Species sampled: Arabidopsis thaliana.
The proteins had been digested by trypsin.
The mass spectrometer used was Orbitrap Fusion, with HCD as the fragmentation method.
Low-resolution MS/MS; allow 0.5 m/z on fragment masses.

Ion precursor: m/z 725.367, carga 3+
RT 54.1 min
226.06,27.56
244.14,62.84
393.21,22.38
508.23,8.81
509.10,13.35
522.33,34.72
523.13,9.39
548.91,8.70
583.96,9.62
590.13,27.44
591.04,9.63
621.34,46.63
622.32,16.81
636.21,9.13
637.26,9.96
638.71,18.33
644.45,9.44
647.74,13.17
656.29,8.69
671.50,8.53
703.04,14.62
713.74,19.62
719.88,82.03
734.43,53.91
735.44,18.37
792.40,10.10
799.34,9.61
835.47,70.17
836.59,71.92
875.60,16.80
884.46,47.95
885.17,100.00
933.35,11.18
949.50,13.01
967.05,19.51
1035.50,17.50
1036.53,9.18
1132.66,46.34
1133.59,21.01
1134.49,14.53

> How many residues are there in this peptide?
It contains 19 residues.

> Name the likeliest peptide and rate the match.
ENYPSHADKPSITLVEAFR (0.99)

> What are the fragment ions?
ion	m/z
y3	393.21
y4	522.33
y5	621.34
y6	734.43
y7	835.47
y9	1035.50
y10	1132.66
y14++	792.40
y16++	884.46
y16+++	590.13
y17+++	644.45
b2	244.14
b7	799.34
y16-H2O++	875.60
b2-H2O	226.06
y4 13C	523.13
y5 13C	622.32
y6 13C	735.44
y9 13C	1036.53
y10 13C	1133.59

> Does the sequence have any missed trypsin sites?
None present.